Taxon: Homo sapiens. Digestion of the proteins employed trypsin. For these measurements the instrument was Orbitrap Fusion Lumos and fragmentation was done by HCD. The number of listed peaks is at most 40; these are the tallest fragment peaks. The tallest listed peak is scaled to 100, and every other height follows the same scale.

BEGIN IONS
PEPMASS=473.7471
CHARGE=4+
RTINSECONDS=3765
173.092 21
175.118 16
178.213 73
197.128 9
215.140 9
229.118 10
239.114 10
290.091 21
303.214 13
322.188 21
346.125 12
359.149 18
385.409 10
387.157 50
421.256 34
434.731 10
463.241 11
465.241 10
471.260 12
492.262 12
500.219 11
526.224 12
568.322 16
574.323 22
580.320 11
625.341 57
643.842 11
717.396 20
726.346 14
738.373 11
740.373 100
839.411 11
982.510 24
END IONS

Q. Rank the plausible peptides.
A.
1) ATATHTDVLK(+114.04)DGFVFR | 99%

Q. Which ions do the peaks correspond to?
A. 740.373 = y6+, 625.341 = y5+, 421.256 = y3+, 982.510 = y7+, 322.188 = y2+, 173.092 = b2+, 175.118 = y1+, 568.322 = y4+, 471.260 = int LK(+114.04)D, 239.114 = int TH

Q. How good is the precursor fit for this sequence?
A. We calculate m/z 473.7470, so the error is +0.3 ppm.

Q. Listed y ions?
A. y1, y2, y3, y4, y5, y6 and y7.